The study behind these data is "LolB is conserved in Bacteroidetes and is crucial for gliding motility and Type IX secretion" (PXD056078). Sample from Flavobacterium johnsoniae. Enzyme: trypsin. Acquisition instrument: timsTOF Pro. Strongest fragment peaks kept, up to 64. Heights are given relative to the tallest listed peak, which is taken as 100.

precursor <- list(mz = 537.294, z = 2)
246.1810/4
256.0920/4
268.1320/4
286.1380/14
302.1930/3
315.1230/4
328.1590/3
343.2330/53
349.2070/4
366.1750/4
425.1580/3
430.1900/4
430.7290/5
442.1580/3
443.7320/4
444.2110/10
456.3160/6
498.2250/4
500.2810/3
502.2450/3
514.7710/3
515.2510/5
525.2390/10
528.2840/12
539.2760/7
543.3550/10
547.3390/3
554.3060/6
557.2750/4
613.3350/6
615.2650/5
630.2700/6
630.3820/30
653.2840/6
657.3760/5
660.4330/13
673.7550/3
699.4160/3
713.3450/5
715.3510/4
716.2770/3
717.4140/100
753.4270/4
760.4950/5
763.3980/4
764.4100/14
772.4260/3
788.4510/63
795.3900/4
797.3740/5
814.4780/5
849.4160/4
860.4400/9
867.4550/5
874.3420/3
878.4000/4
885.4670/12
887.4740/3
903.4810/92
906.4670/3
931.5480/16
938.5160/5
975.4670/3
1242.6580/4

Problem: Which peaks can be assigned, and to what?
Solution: 246.1810: y(2), 343.2330: y(3), 456.3160: y(4), 543.3550: y(5), 630.3820: y(6), 717.4140: y(7), 788.4510: y(8), 903.4810: y(9), 286.1380: b(3), 444.2110: b(5), 699.4160: y(7)-H2O, 885.4670: y(9)-H2O, 443.7320: y(9)-NH3^2+, 500.2810: y(10)-NH3^2+, 268.1320: b(3)-H2O, 713.3450: b(8)-H2O, 528.2840: precursor-H2O^2+

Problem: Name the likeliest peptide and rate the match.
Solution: GLDASSSIPVK
Confidence: 99%
Other possibilities: none

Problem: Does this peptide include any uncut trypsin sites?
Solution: It has none.